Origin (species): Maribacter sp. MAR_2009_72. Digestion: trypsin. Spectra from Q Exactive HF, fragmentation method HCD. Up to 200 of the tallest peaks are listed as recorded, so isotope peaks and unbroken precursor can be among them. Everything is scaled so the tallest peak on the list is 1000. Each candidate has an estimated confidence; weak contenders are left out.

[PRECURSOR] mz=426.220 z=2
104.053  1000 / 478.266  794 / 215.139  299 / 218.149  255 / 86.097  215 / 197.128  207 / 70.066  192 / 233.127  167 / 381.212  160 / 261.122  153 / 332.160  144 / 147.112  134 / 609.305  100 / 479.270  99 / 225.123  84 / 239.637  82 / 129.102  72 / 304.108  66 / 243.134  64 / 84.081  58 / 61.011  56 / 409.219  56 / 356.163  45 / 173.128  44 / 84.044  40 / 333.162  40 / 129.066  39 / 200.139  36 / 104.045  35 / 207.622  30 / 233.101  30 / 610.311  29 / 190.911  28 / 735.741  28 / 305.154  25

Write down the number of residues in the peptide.
7 residues long.

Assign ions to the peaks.
M immonium 104.053
y4 478.266
a2 215.139
y2 218.149
L/I immonium 86.097
P immonium 70.066
int PY-CO 233.127
y3 381.212
int PY 261.122
int PYA 332.160
y1 147.112
y5 609.305
y4 M+1 479.270
b2-H2O 225.123
y4++ 239.637
y1-H2O 129.102
b2 243.134
K-NH3 immonium 84.081
b3-H2O 356.163
E-H2O immonium 84.044
int PYA M+1 333.162
y2-H2O 200.139
y5 M+1 610.311
y5++ 305.154

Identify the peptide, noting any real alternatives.
ELMPYAK
Estimated confidence: 0.99

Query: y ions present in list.
y1, y2, y3, y4 and y5.